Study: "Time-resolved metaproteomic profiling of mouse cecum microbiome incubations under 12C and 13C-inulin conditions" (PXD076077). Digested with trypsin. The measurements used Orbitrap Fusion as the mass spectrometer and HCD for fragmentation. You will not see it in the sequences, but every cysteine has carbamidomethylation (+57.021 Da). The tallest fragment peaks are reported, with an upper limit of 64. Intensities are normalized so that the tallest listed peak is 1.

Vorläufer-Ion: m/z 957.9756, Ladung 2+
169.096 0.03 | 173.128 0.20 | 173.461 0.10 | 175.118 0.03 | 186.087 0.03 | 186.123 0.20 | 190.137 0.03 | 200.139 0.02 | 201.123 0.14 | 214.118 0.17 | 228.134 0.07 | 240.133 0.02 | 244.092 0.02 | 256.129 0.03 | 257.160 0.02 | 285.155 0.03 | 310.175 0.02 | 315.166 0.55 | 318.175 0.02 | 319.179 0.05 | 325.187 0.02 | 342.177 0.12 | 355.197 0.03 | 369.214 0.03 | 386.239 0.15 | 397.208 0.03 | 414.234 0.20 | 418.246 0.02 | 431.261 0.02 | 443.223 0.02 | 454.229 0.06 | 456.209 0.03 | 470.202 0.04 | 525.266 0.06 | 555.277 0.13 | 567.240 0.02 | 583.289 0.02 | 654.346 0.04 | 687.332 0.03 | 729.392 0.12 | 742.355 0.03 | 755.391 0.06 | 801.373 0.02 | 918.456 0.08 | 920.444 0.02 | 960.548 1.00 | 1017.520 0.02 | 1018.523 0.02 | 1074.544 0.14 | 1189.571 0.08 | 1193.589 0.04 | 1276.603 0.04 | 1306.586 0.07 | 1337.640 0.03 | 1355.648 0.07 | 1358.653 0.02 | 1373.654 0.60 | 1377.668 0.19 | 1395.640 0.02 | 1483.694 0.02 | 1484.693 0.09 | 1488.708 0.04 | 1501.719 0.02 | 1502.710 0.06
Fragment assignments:
mz,ion
310.18,y2 +YK
397.21,y3 +S
454.23,y4 +G
555.28,y5 +T
654.35,y6 +V
755.39,y7 +T
918.46,y8 +Y
1017.52,y9 +V
1074.54,y10 +G
1189.57,y11 +N[Deamidated]
1276.60,y12 +S
1373.65,y13 +P
687.33,y13++
1501.72,y14 +Q
201.12,b2 +SI
315.17,b3 +N
414.23,b4 +V
1355.65,y13-H2O
1483.69,y14-H2O
1484.69,y14-NH3
742.36,y14-H2O++
525.27,b5-NH3
173.13,a2
386.24,a4
186.12,int. NV-CO
200.14,int. IN-CO
214.12,int. NV
228.13,int. IN
325.19,int. VQP
342.18,int. NVQ
456.21,int. PSN[Deamidated]GV
1018.52,y9 isotope
Sequences that fit:
1) SINVQPSN[Deamidated]GVYTVTGSYK (almost certain)
Modified residues: deamidation on N8
Chemical formula: C84H131N21O30
Error: -0.2 ppm
Cleavages seen: 15 of 17
Precursor neutral mass: 1913.937 Da
Residues the ladder does not order: S1-I2, Y17-K18